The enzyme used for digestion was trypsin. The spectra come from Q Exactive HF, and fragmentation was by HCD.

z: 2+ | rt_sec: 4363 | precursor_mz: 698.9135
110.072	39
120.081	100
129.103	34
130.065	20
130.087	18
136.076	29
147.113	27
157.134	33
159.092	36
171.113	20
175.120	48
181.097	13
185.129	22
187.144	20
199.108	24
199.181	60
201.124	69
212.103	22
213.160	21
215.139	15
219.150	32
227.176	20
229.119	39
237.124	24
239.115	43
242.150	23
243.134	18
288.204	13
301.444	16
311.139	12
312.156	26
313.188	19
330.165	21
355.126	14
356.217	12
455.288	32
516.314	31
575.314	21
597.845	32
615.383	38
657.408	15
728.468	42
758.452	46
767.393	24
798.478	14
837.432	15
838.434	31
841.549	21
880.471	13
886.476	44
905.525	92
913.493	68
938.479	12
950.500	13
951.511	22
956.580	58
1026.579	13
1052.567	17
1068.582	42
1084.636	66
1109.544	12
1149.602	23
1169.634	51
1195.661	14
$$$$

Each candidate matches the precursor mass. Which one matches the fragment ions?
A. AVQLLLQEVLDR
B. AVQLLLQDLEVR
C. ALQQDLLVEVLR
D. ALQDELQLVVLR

Answer: C, ALQQDLLVEVLR. Matched b and y ions per candidate: 2 for A, 3 for B, 10 for C and 5 for D.

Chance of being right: 99%
Peak identities: 175.120 = y(1), 288.204 = y(2), 516.314 = y(4), 615.383 = y(5), 728.468 = y(6), 841.549 = y(7), 956.580 = y(8), 1084.636 = y(9), 185.129 = b(2), 313.188 = b(3), 1195.661 = y(10)-NH3, 597.845 = y(10)-H2O++, 157.134 = a(2), 455.288 = LLVE internal